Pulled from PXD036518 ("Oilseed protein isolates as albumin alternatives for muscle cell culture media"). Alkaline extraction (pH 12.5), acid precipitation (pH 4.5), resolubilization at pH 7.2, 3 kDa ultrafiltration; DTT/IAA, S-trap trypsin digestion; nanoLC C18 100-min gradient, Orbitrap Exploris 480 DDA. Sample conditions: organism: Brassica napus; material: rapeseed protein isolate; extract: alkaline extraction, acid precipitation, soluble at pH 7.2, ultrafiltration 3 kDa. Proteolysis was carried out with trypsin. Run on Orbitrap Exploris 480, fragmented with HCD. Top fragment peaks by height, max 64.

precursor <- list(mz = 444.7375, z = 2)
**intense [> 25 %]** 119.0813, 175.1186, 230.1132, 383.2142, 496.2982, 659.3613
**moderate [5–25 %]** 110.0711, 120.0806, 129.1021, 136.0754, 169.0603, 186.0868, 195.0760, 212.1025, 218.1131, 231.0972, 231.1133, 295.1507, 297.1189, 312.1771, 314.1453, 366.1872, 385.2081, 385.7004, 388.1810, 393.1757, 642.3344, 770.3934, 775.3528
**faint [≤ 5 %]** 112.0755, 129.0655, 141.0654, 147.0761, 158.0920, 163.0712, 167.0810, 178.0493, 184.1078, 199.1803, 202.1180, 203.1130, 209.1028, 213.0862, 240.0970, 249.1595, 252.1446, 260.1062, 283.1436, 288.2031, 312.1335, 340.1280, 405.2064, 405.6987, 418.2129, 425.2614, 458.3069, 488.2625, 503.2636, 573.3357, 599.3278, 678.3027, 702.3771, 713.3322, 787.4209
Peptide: TQYIAHR
Match confidence: 0.99
Modifications: none | Formula: C39H61N13O11 | Monoisotopic mass: 887.4613 Da | Measured neutral mass: 887.460 Da | Order taken from the database: none
Assignments:
- y1, 175.1186
- y2, 312.1771
- y3, 383.2142
- y4, 496.2982
- y5, 659.3613
- y6, 787.4209
- b2, 230.1132
- b3, 393.1757
- y1-NH3, 158.0920
- y2-NH3, 295.1507
- y3-NH3, 366.1872
- y5-NH3, 642.3344
- y6-NH3, 770.3934
- y6-NH3++, 385.7004
- b2-H2O, 212.1025
- b2-NH3, 213.0862
- a2, 202.1180
- int. AH, 209.1028
- imm(H), 110.0711
- imm(Y), 136.0754